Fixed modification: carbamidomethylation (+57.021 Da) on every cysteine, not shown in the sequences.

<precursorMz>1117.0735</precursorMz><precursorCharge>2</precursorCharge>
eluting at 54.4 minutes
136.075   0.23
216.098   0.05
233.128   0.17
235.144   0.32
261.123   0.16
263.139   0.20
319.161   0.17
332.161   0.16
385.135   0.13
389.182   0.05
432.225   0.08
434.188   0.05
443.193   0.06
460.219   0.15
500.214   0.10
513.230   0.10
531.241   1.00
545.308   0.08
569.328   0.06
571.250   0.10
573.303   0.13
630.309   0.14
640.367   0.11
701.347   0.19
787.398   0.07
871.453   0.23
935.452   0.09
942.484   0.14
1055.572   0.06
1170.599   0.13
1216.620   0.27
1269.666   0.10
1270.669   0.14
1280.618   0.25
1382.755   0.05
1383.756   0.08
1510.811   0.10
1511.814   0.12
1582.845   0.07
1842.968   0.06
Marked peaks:
136.075,immonium Y
233.128,PY-28 internal
235.144,a2
261.123,PY internal
263.139,b2
319.161,y3
332.161,PYA internal
385.135,PDGD internal
389.182,PYAG internal
434.188,y4
460.219,PYAGA internal
513.230,y5-18
531.241,y5
573.303,PYAGAI internal
630.309,y6
701.347,y7
871.453,y9
942.484,y10
1055.572,y11
1170.599,y12
1269.666,y13
1270.669,y13 M+1
1382.755,y14
1383.756,y14 M+1
1510.811,y16
1511.814,y16 M+1
Candidates, best first:
1. YVEPYAGAIVDIAGIAVPDGDK (confidence 0.99)
Monoisotopic mass: 2232.1314 Da
Matched intensity: 76%
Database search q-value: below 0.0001
Observed mass: 2232.132 Da
Order not shown by the fragments: Y1-V2, E3-A6, G7-A8, G14-I15, G20-K22

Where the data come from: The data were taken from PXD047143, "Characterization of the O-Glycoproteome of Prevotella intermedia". Sample from Prevotella intermedia ATCC 25611 = DSM 20706. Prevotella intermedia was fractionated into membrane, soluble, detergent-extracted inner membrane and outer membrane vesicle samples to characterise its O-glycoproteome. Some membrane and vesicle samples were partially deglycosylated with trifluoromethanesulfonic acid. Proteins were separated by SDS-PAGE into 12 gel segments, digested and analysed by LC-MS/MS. Recorded for this sample: strain: ATCC 25611. Digestion enzyme: trypsin. Data were collected on Orbitrap Fusion Lumos.